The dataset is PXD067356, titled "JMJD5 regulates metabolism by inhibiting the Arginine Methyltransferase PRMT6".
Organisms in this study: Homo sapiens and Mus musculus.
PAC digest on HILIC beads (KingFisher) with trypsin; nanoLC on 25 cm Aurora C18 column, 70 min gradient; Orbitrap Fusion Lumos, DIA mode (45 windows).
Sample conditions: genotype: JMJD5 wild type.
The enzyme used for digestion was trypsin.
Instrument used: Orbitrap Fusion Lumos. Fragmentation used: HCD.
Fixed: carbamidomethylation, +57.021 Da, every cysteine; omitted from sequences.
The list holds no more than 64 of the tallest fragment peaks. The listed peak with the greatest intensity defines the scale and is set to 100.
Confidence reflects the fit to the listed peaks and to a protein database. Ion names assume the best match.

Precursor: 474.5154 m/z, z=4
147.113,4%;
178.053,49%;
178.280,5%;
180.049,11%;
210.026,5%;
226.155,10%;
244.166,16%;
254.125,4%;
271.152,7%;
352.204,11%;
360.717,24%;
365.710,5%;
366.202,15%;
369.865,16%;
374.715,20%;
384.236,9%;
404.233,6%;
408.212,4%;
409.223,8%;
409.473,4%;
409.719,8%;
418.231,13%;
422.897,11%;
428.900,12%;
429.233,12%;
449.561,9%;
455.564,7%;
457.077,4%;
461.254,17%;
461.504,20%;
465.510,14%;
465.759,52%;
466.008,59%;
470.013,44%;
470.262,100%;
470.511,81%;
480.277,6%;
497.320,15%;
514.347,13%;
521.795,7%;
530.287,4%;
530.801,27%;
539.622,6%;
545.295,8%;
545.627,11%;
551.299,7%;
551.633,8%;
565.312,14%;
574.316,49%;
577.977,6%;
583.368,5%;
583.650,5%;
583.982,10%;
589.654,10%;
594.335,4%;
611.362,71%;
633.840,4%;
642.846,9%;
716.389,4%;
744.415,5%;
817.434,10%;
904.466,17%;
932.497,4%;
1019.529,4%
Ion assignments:
| m/z | ion |
|---|---|
| 147.113 | y(1) |
| 244.166 | y(2) |
| 480.277 | y(8)++ |
| 530.801 | y(9)++ |
| 574.316 | y(10)++ |
| 642.846 | y(11)++ |
| 428.900 | y(11)+++ |
| 594.335 | y(15)+++ |
| 271.152 | b(2) |
| 384.236 | b(3) |
| 497.320 | b(4) |
| 611.362 | b(5) |
| 374.715 | b(6)++ |
| 418.231 | b(7)++ |
| 551.299 | b(14)+++ |
| 583.650 | b(15)+++ |
| 226.155 | y(2)-H2O |
| 521.795 | y(9)-H2O++ |
| 565.312 | y(10)-H2O++ |
| 633.840 | y(11)-H2O++ |
| 254.125 | b(2)-NH3 |
| 365.710 | b(6)-H2O++ |
| 366.202 | b(6)-NH3++ |
| 409.223 | b(7)-H2O++ |
| 409.719 | b(7)-NH3++ |
| 583.368 | a(5) |
| 470.013 | precursor-H2O++++ |
| 470.262 | precursor-NH3++++ |
| 530.287 | MRNK internal |
| 429.233 | y(11)+++ iso1 |
| 470.511 | precursor-NH3++++ iso1 |
| 551.633 | b(14)+++ iso1 |
| 583.982 | b(15)+++ iso1 |
Top candidate: NRILNHSTSVMRNKPK, 99%
Formula: C79H139N29O23S
Calculated mass: 1894.0319 Da
Mass error: +0.3 ppm
Share of listed intensity explained: 59%
From protein: Leucine-rich repeat and calponin homology domain-containing protein 2 (LRCH2, Q5VUJ6)
Species: Homo sapiens
Neutral mass: 1894.032 Da
Order taken from the database: S9-K14